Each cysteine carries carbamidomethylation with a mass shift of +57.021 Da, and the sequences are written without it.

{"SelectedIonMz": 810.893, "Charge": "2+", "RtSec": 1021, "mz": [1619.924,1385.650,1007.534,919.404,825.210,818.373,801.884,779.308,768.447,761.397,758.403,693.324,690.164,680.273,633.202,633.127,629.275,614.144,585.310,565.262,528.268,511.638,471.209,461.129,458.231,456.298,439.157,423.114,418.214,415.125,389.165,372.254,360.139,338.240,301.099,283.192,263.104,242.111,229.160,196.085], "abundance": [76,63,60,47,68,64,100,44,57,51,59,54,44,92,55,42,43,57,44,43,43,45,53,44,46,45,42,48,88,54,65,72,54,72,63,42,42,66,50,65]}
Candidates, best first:
- HTGDATSFTISDLGAK 60%
- something else 40%
Observed mass: 1619.771 Da
Interpreted peaks:
* 693.324 = b14-H2O 2+
* 801.884 = p-H2O 2+
* 1385.650 = b14-H2O

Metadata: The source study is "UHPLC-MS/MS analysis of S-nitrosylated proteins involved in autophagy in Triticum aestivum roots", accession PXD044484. The material is from Triticum aestivum. Conditions of this sample: strain: Kazanskaya Yubileinaya; material: root tips; extract: water-soluble proteins, in-gel trypsin digest of excised gel band. Proteins were cut into peptides with trypsin. Spectra were acquired on timsTOF Pro 2.